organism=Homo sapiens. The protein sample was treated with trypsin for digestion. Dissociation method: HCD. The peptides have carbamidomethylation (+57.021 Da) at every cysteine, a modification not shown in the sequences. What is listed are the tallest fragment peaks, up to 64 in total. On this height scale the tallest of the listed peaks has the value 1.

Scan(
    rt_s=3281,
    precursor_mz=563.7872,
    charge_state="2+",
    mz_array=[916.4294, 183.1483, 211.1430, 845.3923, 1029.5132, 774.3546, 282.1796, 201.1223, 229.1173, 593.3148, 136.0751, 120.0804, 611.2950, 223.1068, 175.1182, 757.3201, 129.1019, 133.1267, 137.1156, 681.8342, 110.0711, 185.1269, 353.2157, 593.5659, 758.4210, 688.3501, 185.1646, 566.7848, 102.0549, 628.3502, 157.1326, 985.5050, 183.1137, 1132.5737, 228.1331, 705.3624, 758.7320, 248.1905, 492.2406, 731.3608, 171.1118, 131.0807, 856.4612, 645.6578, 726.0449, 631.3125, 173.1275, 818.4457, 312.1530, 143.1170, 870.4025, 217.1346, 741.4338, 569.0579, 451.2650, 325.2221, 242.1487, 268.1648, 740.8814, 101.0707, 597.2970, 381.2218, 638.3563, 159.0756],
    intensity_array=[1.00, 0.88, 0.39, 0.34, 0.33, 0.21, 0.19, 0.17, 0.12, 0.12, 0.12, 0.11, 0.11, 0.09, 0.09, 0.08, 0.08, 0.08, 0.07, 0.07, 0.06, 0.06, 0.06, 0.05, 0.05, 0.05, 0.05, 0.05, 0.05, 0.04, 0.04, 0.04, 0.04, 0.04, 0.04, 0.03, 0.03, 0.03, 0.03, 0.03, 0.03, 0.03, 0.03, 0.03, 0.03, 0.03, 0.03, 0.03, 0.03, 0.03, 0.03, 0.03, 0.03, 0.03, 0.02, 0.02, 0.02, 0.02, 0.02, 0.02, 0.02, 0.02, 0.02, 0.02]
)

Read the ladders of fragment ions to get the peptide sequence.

Precursor m/z = 563.7872, charge = 2+, neutral mass = 1125.560 Da.

Take water plus a proton (19.018) as the start and read the y series from the C-terminus:
y1 175.1182: +156.1004 = R
y3 451.2650: +276.1468 = possibly L/I + Y
y4 611.2950: +160.0300 = C(+57.02)
y5 774.3546: +163.0596 = Y
y6 845.3923: +71.0377 = A
y7 916.4294: +71.0371 = A
y8 1029.5132: +113.0838 = L/I
MH+ exceeds the last y ion by 97.05, corresponding to P

From a start of one proton (1.007), the b ions read from the N-terminal end:
b2 211.1430: +210.1357 = possibly L/I + P
b3 282.1796: +71.0366 = A
b4 353.2157: +71.0361 = A

That gives PLAAYC[gap 276.1468]R; these steps do not settle the rest. Leu and Ile weigh the same, so both are written L.

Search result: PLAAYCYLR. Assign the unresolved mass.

The gap of 276.1468 is YL, calculated 276.147.
The whole peptide comes to 1125.564 Da, against 1125.560 measured.

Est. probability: 0.99
Fragment assignments:
y7 916.4294
a2 183.1483
b2 211.1430
y6 845.3923
y8 1029.5132
y5 774.3546
b3 282.1796
immonium Y 136.0751
y4 611.2950
y1 175.1182
int(LA) 185.1269
b4 353.2157
int(LA-CO) 157.1326
y3 451.2650
a4 325.2221